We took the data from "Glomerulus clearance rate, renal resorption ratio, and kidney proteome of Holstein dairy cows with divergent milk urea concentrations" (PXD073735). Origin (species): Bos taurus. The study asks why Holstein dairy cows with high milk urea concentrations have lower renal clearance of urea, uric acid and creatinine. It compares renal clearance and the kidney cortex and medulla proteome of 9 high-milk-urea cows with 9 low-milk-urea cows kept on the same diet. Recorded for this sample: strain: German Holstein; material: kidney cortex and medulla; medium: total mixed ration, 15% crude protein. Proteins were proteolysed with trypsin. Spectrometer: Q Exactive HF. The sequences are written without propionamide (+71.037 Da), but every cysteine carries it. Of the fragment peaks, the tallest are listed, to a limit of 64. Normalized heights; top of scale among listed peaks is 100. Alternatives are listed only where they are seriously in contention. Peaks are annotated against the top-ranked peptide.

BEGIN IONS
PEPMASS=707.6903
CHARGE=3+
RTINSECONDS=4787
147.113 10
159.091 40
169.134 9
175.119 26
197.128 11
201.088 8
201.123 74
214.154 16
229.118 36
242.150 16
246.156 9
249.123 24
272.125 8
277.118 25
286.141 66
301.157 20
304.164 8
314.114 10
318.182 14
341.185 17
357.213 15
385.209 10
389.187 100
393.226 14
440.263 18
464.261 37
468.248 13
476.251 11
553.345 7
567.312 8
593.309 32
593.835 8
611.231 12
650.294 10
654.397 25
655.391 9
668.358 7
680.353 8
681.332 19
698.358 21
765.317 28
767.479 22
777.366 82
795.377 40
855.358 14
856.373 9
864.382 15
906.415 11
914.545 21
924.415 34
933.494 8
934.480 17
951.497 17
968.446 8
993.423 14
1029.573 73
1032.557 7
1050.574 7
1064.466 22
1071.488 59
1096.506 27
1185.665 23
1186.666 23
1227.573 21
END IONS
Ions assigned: 159.091 imm(W), 169.134 int(PV-CO), 175.119 y1, 197.128 int(PV), 201.088 int(EA), 214.154 a2, 242.150 b2, 246.156 y2, 249.123 int(FE-CO), 277.118 int(FE), 304.164 int(GVF), 389.187 y6-H2O^2, 393.226 y3, 464.261 y4, 593.309 y5, 680.353 b6-H2O, 681.332 b6-NH3, 698.358 b6, 777.366 y6-H2O, 795.377 y6, 906.415 y7-H2O, 924.415 y7, 933.494 b9-H2O, 934.480 b9-NH3, 951.497 b9, 1032.557 b10-H2O, 1050.574 b10, 1071.488 y8, 1227.573 y10
Proposed sequence: QIVWNGPVGVFEW[Oxidation]EAFAR
ID confidence: 90%
Monoisotopic mass: 2120.0480 Da
Matched intensity: 51%
Cleavages seen: 12 of 17
Order taken from the database: Q1-I2, V3-G6, P7-V8